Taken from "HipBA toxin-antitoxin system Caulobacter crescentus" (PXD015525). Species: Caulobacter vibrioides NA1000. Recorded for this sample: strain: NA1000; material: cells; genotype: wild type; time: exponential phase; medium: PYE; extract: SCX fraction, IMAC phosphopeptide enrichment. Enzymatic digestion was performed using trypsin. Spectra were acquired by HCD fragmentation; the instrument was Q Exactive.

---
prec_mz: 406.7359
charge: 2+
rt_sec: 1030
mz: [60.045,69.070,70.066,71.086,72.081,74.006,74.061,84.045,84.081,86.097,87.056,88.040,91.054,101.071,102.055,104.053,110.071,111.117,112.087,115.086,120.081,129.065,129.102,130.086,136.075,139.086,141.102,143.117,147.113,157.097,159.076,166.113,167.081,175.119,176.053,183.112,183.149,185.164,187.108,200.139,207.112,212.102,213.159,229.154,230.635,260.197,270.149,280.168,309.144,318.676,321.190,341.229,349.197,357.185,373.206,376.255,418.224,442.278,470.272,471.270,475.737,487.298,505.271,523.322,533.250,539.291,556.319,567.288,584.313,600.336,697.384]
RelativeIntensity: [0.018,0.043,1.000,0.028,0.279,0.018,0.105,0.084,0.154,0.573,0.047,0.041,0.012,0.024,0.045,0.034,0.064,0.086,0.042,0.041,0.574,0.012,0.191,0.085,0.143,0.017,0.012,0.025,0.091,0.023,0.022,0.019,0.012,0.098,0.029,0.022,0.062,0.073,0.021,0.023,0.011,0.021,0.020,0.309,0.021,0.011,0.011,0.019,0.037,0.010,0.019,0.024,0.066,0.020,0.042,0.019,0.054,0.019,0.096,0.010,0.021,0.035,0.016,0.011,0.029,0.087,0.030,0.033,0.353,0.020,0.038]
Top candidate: RLAENPI
Conf.: moderate
Could also be: n/a
Peak annotations:
- y2 +PI, 229.154
- b3 +RLA, 341.229
- b4 +E, 470.272
- b5 +N, 584.313
- b5-NH3, 567.288
- a4, 442.278
- a5, 556.319
- NP internal, 212.102
- imm(P), 70.066
- imm(E-H2O), 84.045
- imm(L/I), 86.097
- imm(N), 87.056
- imm(E), 102.055
- imm(R-NH3), 112.087